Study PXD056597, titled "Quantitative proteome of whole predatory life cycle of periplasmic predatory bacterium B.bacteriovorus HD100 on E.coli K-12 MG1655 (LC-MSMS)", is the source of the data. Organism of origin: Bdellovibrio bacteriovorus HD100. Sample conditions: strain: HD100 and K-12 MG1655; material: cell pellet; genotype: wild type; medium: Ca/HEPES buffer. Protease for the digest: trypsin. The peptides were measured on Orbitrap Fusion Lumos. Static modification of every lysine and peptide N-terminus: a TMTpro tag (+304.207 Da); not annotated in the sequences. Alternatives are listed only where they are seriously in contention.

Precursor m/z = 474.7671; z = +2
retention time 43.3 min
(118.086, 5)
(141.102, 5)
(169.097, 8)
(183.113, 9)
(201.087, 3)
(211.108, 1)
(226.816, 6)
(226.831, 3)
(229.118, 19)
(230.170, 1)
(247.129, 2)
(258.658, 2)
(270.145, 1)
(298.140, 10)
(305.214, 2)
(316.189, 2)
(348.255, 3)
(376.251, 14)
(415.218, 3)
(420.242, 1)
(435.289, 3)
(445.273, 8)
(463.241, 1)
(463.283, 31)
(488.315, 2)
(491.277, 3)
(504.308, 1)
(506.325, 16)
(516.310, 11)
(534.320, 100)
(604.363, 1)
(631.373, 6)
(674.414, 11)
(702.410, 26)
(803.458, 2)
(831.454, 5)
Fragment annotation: y1 = 118.09; y2 = 247.13; y4 = 415.22; b1 = 376.25; b2 = 463.28; b3 = 534.32; b4 = 631.37; b5 = 702.41; b6 = 831.45; y2-H2O = 229.12; b2-H2O = 445.27; b3-H2O = 516.31; a1 = 348.26; a2 = 435.29; a3 = 506.33; a5 = 674.41; a6 = 803.46; int(AP-CO) = 141.10; int(AP) = 169.10; int(AE) = 201.09; int(PAE) = 298.14; intact tag = 305.21
Leading candidate: ASAPAEV
Reliability: firm
Modifications: only the fixed ones
Molecular formula: C35[13C]7H70N8[15N]2O14
Explained intensity: 89%
Bonds covered: 6 of 6
Protein's organism: Bdellovibrio bacteriovorus
Order taken from the database: none